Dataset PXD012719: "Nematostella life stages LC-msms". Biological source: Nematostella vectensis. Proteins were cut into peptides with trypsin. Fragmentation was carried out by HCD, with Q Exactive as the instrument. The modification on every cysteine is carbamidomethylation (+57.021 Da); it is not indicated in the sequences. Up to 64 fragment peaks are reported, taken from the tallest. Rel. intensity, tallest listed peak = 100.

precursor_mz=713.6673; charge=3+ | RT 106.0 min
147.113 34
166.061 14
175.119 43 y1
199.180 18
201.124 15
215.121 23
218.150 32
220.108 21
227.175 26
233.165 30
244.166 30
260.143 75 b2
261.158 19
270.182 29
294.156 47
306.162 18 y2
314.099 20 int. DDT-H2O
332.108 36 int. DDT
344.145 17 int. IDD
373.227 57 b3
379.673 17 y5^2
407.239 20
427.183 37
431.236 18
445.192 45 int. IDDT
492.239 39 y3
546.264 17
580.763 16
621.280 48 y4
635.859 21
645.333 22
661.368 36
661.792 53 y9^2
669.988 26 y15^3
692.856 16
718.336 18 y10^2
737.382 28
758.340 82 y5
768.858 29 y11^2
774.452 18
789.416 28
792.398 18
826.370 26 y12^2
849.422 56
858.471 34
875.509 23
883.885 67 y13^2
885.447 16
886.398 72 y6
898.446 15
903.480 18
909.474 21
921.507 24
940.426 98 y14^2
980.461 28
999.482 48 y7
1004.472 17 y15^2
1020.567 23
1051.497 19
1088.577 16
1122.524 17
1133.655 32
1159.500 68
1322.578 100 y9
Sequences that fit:
1. MKIDDTIYCIQHEWMR (99%)
Mods: only the fixed ones
Precursor error: +2.5 ppm
Share of listed intensity explained: 50%
Bonds covered: 14 of 15
Organism: Nematostella vectensis
Observed mass: 2137.980 Da